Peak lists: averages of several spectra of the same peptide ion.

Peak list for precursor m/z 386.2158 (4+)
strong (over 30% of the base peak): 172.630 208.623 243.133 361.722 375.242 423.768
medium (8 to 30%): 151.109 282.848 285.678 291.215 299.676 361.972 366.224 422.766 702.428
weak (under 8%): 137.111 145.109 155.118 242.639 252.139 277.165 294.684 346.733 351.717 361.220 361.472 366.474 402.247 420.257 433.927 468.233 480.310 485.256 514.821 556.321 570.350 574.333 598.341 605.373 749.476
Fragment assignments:
291.215	y1 +K[iTRAQ4plex]
420.257	y2 +E
346.733	y3²⁺ +K[iTRAQ4plex]
749.476	y4 +G
375.242	y4²⁺
423.768	y5²⁺ +P
282.848	y5³⁺
480.310	y6²⁺ +L
151.109	b1²⁺ +[iTRAQ4plex]-R
208.623	b2²⁺ +D
402.247	y2-H2O
514.821	y7-H3PO4²⁺
485.256	b3-H3PO4
243.133	b3-H3PO4²⁺
598.341	b4-H3PO4
299.676	b4-H3PO4²⁺
361.722	prec-H3PO4⁴⁺
556.321	internal-PGK[iTRAQ4plex]E
145.109	cleaved tag
361.972	prec-H3PO4⁴⁺ M+1
First choice: [iTRAQ4plex]-RDS[Phospho]LPGK[iTRAQ4plex]EK[iTRAQ4plex], 99%
Theoretical neutral mass: 1540.8340 Da | Explained intensity: 72% | Backbone bonds with an ion: 8 of 8 | Order not fixed by the main ion series: none

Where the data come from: The sample under study is from Mus musculus. Precursors were fragmented using HCD.